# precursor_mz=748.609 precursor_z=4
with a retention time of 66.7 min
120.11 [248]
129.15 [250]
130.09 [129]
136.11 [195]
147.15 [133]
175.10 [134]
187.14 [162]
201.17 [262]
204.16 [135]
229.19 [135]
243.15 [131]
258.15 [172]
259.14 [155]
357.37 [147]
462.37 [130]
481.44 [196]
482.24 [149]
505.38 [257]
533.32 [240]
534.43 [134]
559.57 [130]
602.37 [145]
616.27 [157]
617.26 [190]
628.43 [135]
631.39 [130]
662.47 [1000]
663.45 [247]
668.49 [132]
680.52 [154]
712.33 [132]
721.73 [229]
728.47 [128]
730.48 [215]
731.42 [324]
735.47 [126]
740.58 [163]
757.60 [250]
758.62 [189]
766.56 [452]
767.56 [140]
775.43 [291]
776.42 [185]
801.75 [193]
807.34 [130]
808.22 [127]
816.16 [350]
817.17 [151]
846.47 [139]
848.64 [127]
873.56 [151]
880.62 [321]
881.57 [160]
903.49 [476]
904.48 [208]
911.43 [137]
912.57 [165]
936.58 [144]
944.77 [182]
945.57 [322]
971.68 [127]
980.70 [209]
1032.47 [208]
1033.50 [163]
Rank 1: (+57.02)-RLEM(+15.99)EKEELQTAVEEAEGALEAEEGK [15%] / RLEM(+15.99)EKE(+57.02)ELQTAVEEAEGALEAEEGK [10%] / RLEM(+15.99)E(+57.02)KEELQTAVEEAEGALEAEEGK [10%] / RLE(+57.02)M(+15.99)EKEELQTAVEEAEGALEAEEGK [10%] / anything else [55%]
The site of the modification is ambiguous.
Peak identities (best match):
129.15	y1-H2O
147.15	y1
187.14	y2-NH3
204.16	y2
462.37	y4
533.32	y5
662.47	y6
663.45	y6 isotope
680.52	b10++
766.56	y15++ or b12++
775.43	y7
776.42	y7 isotope
816.16	b13++
846.47	y8
880.62	b14++
903.49	y9
904.48	y9 isotope
980.70	b16++
1032.47	y10
1033.50	y10 isotope

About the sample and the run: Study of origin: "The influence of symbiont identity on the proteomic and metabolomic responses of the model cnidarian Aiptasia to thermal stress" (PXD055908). Sample species: Exaiptasia diaphana. Sample details: material: host tissue fraction (symbionts removed). Digestion protease: trypsin. These are HCD spectra acquired on Orbitrap Fusion Lumos. Fragment tolerance: 0.5 m/z.